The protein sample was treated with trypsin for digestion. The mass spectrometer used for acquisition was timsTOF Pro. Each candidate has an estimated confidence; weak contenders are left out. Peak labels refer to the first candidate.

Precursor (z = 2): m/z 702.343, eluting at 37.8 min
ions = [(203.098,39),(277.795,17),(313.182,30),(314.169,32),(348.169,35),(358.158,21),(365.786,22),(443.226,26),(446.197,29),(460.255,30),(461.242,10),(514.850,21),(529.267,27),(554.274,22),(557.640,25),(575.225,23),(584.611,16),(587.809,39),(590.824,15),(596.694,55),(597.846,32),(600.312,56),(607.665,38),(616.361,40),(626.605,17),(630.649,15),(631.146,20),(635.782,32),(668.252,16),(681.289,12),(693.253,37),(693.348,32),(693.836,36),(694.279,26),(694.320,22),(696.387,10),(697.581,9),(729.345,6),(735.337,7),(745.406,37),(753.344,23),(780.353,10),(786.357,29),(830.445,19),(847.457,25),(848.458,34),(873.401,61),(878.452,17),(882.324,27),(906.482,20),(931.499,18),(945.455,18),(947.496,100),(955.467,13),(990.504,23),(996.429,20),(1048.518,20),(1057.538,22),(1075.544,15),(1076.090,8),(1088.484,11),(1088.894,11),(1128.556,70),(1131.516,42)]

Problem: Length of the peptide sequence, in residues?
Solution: 14 amino acid residues.

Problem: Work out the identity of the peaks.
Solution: 529.267 y5, 600.312 y6 +A, 729.345 y7 +E, 786.357 y8 +G, 873.401 y9 +S, 1057.538 y11 +LA, 1128.556 y12 +A, 460.255 b4, 443.226 b4-NH3, 955.467 b10-NH3, 693.348 precursor-H2O^2, 693.836 precursor-NH3^2

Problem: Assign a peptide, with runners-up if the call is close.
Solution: QFALASGEAPGEAR
Assignment confidence: 0.99

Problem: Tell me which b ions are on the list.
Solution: b4.

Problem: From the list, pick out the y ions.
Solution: y5, y6, y7, y8, y9, y11 and y12.

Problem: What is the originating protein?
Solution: Cysteine--tRNA ligase, mitochondrial (CARS2, Q2KIF8), residues 491 to 504.

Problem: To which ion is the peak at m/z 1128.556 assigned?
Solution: The peak at m/z 1128.556 is y12: the last 12 residues (ALASGEAPGEAR), charge 1+.